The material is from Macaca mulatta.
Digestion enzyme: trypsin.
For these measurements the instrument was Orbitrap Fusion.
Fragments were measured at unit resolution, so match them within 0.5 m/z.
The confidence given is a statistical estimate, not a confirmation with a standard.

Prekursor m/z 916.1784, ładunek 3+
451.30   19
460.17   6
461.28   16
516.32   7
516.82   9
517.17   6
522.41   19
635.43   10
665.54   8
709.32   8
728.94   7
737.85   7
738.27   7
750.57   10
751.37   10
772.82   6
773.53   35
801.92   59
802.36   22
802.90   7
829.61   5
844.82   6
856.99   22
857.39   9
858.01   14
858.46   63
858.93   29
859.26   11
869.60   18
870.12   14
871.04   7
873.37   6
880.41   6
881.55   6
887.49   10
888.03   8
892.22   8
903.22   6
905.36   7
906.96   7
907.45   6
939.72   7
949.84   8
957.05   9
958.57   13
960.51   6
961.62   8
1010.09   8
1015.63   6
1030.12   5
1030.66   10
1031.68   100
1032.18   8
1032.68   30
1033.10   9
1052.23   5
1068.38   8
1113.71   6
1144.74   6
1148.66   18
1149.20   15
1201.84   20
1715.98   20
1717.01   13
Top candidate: (+304.21)-GVPESLASGEDAGAGLPALDLAK(+304.21)
Conf.: 99%
Mods: a TMTpro tag on the N-terminus and a TMTpro tag on K23; Formula: C108[13C]14H202N26[15N]4O40; Backbone bonds with an ion: 14 of 22; Protein match: DDAH family member 2, ADMA-independent (DDAH2, F6SMQ4); Location: 18-40; Protein's organism: Macaca mulatta; Neutral mass: 2745.513 Da; Order not fixed by the main ion series: G1-V2, P3-E4, S5-L6, S8-A12, A18-L19
Peak annotations:
y1 451.30
b2 461.28
y7^2 516.82
y2 522.41
y3 635.43
y11^2 665.54
b12^2 709.32
b13-H2O^2 728.94
b13^2 737.85
y4 750.57
b14^2 773.53
b15^2 801.92
b16^2 858.46
b6-H2O 869.60
b6 887.49
b17^2 906.96
b7 958.57
y19^2 1030.66
y7 1031.68
y8 1144.74
b22^2 1148.66
y9 1201.84
b16 1715.98
b16+i 1717.01